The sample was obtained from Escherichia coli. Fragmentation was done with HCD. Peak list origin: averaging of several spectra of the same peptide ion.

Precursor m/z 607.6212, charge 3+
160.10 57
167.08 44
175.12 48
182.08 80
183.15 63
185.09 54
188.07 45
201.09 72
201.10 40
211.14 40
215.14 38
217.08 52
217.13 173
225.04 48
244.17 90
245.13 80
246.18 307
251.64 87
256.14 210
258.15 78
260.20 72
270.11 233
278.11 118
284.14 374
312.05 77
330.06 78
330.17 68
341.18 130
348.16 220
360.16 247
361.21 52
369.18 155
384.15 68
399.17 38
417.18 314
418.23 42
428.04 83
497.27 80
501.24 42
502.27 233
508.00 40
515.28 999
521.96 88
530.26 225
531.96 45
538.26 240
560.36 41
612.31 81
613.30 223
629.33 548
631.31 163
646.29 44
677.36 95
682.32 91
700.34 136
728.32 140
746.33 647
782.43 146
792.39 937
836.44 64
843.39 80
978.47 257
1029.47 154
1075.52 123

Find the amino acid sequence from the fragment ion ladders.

The precursor at m/z 607.6212, charge 3+, has a neutral mass of 1819.842 Da.

The y-ion series, read from the C-terminus, with a start of 19.018 (water plus a proton):
y2 246.18: +227.16 = a gap that may be K + V (this step gives no order)
y3 361.21: +115.03 = D
y4 418.23: +57.02 = G
y5 515.28: +97.05 = P
y6 629.33: +114.05 = N
y7 792.39: +163.06 = Y
y8 978.47: +186.08 = W
y9 1075.52: +97.05 = P
Subtracting the last y ion from MH+: 745.33 = a stretch that the mass alone does not identify

Reading from the N-terminal end, the b series starts at a proton (1.007):
b2 245.13: +244.12 = a gap that may be F + P, or L/I + M (this step gives no order)
b3 360.16: +115.03 = D
b4 417.18: +57.02 = G
b5 530.26: +113.08 = L/I
b6 631.31: +101.05 = T
b7 746.33: +115.02 = D
b8 843.39: +97.06 = P
b9 1029.47: +186.08 = W

From these steps alone: [244.12 Da]DGLTDPWYNPGD[227.16 Da]. Each L may be isoleucine.

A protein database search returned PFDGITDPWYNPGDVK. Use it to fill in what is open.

Gap 244.12 -> PF (244.121)
Gap 227.16 -> VK (227.163)
Peptide mass: 1819.842 Da (calculated).

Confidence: 99%
Ion assignments: [(246.18, "y2"), (361.21, "y3"), (418.23, "y4"), (515.28, "y5"), (258.15, "y5 2+"), (629.33, "y6"), (792.39, "y7"), (978.47, "y8"), (1075.52, "y9"), (538.26, "y9 2+"), (245.13, "b2"), (360.16, "b3"), (417.18, "b4"), (530.26, "b5"), (631.31, "b6"), (746.33, "b7"), (843.39, "b8"), (1029.47, "b9"), (201.10, "y4-NH3 2+"), (497.27, "y5-H2O"), (399.17, "b4-H2O"), (613.30, "b6-H2O"), (728.32, "b7-H2O"), (217.13, "a2"), (502.27, "a5"), (215.14, "internal IT"), (217.08, "internal TD"), (256.14, "internal PW-CO"), (270.11, "internal PGD"), (278.11, "internal YN"), (284.14, "internal PW"), (330.17, "internal ITD"), (369.18, "internal PGDV"), (384.15, "internal NPGD")]